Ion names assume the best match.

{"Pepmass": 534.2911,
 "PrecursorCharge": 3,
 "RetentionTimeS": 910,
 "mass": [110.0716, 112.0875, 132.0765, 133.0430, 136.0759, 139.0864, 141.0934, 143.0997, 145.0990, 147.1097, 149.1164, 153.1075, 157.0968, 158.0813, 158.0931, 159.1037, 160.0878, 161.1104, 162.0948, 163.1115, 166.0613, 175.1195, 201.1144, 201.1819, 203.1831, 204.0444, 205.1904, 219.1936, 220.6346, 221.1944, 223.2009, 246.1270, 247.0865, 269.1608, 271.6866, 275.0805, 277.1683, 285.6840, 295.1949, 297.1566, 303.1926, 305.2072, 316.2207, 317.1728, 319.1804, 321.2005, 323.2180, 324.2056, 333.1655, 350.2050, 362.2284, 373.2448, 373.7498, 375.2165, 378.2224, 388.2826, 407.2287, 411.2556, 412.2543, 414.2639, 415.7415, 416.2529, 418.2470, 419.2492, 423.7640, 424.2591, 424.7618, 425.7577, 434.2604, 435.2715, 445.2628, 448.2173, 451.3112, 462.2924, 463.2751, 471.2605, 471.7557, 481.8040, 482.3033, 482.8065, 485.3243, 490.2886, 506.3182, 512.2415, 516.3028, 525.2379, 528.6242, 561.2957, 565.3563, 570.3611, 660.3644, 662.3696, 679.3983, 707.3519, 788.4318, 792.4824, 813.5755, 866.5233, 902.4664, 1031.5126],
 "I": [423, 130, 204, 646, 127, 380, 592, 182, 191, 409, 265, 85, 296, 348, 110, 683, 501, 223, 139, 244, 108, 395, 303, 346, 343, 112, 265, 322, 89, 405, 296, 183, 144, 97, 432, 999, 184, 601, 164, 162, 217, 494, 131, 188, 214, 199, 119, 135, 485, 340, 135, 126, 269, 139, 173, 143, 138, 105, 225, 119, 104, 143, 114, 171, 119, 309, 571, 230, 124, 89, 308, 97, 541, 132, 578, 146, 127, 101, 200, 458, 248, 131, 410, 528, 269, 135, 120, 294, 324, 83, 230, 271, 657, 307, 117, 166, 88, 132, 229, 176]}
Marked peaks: [(175.1195, "y1 +R"), (160.0878, "y3++ +GS"), (448.2173, "y4 +E"), (561.2957, "y5 +L"), (660.3644, "y6 +V"), (788.4318, "y7 +Q"), (902.4664, "y8 +N"), (1031.5126, "y9 +E"), (570.3611, "b2 +(itraq8)-KH"), (285.6840, "b2++"), (350.2050, "b3++ +E"), (407.2287, "b4++ +N"), (471.2605, "b5++ +Q"), (158.0931, "y1-NH3"), (277.1683, "b2-NH3++"), (528.6242, "precursor-NH3+++"), (110.0716, "imm(H)"), (112.0875, "imm(R-NH3)")]
Sequence: (itraq8)-KHENQVLEGSR
Est. probability: 65%
Next best: K(itraq8)HENQVLEGSR [20%]
Same sequence; the site is what is uncertain.
Protein match: Apple domain-containing protein (C7M84_021712, A0A3R7PF83)

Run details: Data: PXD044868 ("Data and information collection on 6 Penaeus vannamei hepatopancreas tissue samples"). organism=Penaeus vannamei. Sample conditions: material: hepatopancreas; treatment: white spot syndrome virus infection; time: 12 h post infection. Digestion enzyme: trypsin. The experiment used Q Exactive HF as its mass spectrometer.